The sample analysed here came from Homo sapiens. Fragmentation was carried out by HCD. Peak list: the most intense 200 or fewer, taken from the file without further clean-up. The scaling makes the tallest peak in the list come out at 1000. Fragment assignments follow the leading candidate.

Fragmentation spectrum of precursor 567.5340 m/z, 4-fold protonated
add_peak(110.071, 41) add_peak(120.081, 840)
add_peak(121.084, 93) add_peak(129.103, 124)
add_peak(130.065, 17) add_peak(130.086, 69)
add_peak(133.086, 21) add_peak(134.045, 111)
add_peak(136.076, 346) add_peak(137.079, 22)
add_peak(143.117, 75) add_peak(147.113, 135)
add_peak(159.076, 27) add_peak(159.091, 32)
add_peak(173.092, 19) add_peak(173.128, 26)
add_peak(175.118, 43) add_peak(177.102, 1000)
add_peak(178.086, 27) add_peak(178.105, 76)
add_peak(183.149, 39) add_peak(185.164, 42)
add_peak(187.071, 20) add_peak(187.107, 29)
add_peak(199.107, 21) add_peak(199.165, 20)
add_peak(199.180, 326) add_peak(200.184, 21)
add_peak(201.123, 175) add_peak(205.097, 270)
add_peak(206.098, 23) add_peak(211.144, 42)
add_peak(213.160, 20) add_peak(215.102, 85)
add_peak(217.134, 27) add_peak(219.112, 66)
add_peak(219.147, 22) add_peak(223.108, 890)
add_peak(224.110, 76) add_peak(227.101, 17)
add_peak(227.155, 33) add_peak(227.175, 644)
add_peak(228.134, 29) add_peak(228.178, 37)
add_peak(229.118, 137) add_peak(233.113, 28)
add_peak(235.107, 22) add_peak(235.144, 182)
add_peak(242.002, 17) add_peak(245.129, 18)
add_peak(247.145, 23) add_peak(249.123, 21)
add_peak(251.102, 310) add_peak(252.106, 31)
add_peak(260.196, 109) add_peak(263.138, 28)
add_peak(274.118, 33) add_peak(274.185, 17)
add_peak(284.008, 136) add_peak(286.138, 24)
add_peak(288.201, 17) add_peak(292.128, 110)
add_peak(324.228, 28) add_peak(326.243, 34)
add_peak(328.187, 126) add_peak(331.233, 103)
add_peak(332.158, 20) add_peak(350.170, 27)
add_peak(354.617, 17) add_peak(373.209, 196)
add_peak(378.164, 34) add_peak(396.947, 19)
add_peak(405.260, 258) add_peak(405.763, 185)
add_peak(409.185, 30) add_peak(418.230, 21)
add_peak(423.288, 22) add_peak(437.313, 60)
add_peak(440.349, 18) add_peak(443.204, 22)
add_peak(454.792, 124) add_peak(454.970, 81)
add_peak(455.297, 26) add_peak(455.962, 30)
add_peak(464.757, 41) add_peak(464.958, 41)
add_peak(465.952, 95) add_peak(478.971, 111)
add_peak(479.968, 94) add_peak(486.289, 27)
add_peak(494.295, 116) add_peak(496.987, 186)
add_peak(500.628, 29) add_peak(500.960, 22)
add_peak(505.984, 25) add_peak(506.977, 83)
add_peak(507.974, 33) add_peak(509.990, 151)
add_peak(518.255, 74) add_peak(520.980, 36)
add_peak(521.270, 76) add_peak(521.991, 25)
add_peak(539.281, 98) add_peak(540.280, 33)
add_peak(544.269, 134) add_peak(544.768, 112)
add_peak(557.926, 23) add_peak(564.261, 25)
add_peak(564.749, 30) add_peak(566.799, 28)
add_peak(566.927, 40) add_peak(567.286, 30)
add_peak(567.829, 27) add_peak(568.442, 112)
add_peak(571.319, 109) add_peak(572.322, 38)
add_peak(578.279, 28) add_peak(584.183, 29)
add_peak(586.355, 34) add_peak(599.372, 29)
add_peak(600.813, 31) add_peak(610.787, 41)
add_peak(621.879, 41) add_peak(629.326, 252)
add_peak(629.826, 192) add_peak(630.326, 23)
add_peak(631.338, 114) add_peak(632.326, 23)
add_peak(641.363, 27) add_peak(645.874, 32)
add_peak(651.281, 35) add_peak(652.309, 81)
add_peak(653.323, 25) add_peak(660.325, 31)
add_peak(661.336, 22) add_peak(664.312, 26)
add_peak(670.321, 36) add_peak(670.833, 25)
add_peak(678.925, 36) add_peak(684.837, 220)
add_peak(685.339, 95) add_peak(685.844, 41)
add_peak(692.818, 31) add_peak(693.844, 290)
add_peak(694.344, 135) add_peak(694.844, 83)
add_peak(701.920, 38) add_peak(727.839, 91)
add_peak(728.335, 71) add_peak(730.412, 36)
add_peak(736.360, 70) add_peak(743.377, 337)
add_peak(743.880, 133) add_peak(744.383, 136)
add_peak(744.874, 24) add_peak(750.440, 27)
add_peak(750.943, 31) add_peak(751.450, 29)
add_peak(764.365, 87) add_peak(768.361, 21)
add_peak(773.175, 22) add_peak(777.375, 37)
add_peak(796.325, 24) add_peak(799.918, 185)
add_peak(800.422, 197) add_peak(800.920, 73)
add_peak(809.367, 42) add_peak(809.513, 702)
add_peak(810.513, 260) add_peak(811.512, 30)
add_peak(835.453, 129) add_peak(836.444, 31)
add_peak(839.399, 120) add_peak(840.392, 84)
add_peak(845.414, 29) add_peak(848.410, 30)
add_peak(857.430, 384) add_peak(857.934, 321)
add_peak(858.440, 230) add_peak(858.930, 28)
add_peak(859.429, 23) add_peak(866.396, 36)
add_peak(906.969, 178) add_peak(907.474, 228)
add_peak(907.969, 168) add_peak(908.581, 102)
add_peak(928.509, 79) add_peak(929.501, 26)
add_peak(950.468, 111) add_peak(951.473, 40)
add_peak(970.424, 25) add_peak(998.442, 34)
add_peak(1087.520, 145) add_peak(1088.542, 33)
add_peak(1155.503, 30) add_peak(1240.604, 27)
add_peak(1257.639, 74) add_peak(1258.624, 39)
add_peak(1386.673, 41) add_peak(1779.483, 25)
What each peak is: y1 +K = 147.113 | y2 +L = 260.196 | y3 +A = 331.233 | y4 +Y = 494.295 | y5 +F = 641.363 | y7 +GH = 835.453 | y7^2 = 418.230 | y8 +D = 950.468 | y9 +H = 1087.520 | y9^2 = 544.269 | y10^2 +L = 600.813 | y11 +G = 1257.639 | y11^2 = 629.326 | y12 +E = 1386.673 | y12^2 = 693.844 | y13^2 +V = 743.377 | y14^2 +L = 799.918 | y15^2 +D = 857.430 | y16^2 +V = 906.969 | b2 +GF = 205.097 | b3 +S = 292.128 | y1-H2O = 129.103 | y1-NH3 = 130.086 | y11-NH3 = 1240.604 | y12-H2O^2 = 684.837 | b3-H2O = 274.118 | b6-H2O = 651.281 | b7-H2O = 764.365 | a2 = 177.102 | internal EG-CO = 159.076 | internal LV-CO = 185.164 | internal EG = 187.071 | internal VD-CO = 187.107 | internal DL-CO = 201.123 | internal LV = 213.160 | internal VD = 215.102 | internal SY-CO = 223.108 | internal DL = 229.118 | internal FS = 235.107 | internal YV-CO = 235.144 | internal SY = 251.102 | internal YV = 263.138 | internal VEG = 286.138 | internal VDL = 328.187 | internal SYV-H2O = 332.158 | internal SYV = 350.170 | internal YVD = 378.164 | immonium H = 110.071 | immonium F = 120.081 | immonium Y = 136.076 | immonium F isotope = 121.084 | immonium Y isotope = 137.079 | a2 isotope = 178.105 | b2 isotope = 206.098 | internal SY-CO isotope = 224.110 | internal SY isotope = 252.106 | y9^2 isotope = 544.768 | y11^2 isotope = 629.826 | y11^2 2nd isotope = 630.326 | y12-H2O^2 isotope = 685.339 | y12-H2O^2 2nd isotope = 685.844 | y12^2 isotope = 694.344 | y12^2 2nd isotope = 694.844 | y13^2 isotope = 743.880 | y13^2 2nd isotope = 744.383 | y14^2 isotope = 800.422 | y14^2 2nd isotope = 800.920 | y15^2 isotope = 857.934 | y15^2 2nd isotope = 858.440 | y16^2 isotope = 907.474 | y16^2 2nd isotope = 907.969 | y8 isotope = 951.473
Best hit: GFSYVDLVEGLHDGHFYALK
Estimated confidence: firm, 99%
Chemical formula: C107H151N25O30
Precursor mass error: +0.5 ppm
Bond coverage: 17 of 19
From protein: Serine/threonine-protein kinase 16 (STK16, O75716)
Organism: Homo sapiens
Order not shown by the fragments: G1-F2, G14-H15